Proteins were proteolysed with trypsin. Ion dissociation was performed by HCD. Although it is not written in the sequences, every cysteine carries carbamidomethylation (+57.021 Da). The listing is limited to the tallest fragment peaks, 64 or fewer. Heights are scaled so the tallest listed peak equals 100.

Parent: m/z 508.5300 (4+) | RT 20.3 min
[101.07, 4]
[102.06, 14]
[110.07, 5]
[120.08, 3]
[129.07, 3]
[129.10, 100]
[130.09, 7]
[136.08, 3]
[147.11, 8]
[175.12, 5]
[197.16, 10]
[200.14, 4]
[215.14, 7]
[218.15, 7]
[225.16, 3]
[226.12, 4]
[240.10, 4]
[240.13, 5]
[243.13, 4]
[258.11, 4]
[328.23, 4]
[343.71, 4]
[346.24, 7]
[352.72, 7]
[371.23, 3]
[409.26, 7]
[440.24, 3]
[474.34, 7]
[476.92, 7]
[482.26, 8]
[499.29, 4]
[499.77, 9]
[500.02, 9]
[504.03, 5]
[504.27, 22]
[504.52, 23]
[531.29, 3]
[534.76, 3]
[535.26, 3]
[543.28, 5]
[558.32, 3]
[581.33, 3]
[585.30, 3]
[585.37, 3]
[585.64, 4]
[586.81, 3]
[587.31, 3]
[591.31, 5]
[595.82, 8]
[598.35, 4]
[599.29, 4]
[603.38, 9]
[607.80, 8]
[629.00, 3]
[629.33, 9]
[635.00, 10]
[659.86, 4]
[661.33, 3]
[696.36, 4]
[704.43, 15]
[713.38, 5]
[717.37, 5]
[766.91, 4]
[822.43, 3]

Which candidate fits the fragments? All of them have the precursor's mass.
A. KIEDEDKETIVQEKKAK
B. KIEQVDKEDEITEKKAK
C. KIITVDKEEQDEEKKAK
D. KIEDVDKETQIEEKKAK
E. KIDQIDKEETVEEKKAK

Candidate B. Ion matches (b and y): 8 for A, 22 for B, 7 for C, 8 for D and 14 for E.

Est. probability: 99%
Peak assignments: y1 +K at 147.11 | y2 +A at 218.15 | y3 +K at 346.24 | y4 +K at 474.34 | y5 +E at 603.38 | y6 +T at 704.43 | y6 2+ at 352.72 | y7 2+ +I at 409.26 | y9 2+ +DE at 531.29 | y10 2+ +E at 595.82 | y11 2+ +K at 659.86 | y11 3+ at 440.24 | y12 2+ +D at 717.37 | y13 2+ +V at 766.91 | y16 3+ +IEQ at 635.00 | b3 +KIE at 371.23 | b4 +Q at 499.29 | b5 +V at 598.35 | b6 +D at 713.38 | b9 2+ +KED at 543.28 | b10 2+ +E at 607.80 | b16 3+ at 629.00 | y1-H2O at 129.10 | y1-NH3 at 130.09 | y2-H2O at 200.14 | y3-H2O at 328.23 | y5-H2O at 585.37 | y6-H2O 2+ at 343.71 | y10-H2O 2+ at 586.81 | y14-NH3 2+ at 822.43 | b2-NH3 at 225.16 | b4-NH3 at 482.26 | b5-NH3 at 581.33 | b6-NH3 at 696.36 | b9-NH3 2+ at 534.76 | b10-NH3 2+ at 599.29 | p-H2O 4+ at 504.03 | p-NH3 4+ at 504.27 | internal-IT at 215.14 | internal-EQ-H2O at 240.10 | internal-IE at 243.13 | internal-EQ at 258.11 | immonium Q at 101.07 | immonium E at 102.06 | p-NH3 4+ isotope at 504.52 | b9-NH3 2+ isotope at 535.26 | y10-H2O 2+ isotope at 587.31